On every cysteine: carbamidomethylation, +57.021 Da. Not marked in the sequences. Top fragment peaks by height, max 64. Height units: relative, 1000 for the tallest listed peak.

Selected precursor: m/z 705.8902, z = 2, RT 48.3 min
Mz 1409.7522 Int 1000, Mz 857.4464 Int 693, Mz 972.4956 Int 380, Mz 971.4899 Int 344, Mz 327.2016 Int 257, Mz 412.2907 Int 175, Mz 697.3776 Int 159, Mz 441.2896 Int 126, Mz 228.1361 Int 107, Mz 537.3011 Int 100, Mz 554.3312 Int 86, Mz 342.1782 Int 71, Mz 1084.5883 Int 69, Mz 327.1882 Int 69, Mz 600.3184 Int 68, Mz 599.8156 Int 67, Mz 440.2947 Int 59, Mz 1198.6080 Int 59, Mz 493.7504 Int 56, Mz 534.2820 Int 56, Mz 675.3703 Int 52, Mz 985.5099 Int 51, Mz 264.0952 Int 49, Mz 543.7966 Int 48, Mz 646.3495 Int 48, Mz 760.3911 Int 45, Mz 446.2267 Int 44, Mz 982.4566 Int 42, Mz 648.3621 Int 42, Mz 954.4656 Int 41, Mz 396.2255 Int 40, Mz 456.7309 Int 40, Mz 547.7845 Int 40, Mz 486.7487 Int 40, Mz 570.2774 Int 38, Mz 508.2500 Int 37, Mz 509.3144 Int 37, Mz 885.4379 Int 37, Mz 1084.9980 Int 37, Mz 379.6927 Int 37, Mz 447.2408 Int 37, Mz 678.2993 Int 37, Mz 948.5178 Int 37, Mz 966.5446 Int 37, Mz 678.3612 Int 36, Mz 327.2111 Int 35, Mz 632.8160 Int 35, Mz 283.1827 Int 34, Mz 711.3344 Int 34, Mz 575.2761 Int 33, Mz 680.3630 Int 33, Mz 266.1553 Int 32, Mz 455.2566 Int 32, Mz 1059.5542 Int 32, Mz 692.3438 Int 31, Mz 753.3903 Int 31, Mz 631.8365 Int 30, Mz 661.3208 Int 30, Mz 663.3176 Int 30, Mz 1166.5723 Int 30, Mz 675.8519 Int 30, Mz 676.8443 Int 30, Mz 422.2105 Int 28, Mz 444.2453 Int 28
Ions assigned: 646.3495 is y6 | 760.3911 is y7 +N | 857.4464 is y8 +P | 971.4899 is y9 +N | 1084.5883 is y10 +I | 1198.6080 is y11 +N | 599.8156 is y11^2 | 327.2016 is b3 +LVN | 440.2947 is b4 +I | 554.3312 is b5 +N | 954.4656 is y9-17 | 534.2820 is y10-17^2 | 537.3011 is b5-17 | 948.5178 is b9-17 | 412.2907 is a4 | 697.3776 is precursor-17^2 | 342.1782 is internal NIN | 600.3184 is y11^2 M+1 | 972.4956 is y9 M+1
ID: LVNINPNSLNANK
Confidence: almost certain, 99%
Next best: none
Chemical formula: C60H103N19O20
Calculated monoisotopic mass: 1409.7627 Da
Mass error: +2.2 ppm
Share of listed intensity explained: 50%
Bond coverage: 6 of 12

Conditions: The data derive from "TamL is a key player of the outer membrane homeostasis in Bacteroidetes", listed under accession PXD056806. Source species: Flavobacterium johnsoniae. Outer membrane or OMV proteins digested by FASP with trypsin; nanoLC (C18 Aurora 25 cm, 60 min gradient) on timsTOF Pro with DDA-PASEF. The sample: medium: CYE medium. The protein sample was treated with trypsin for digestion. Mass spectrometer: timsTOF Pro.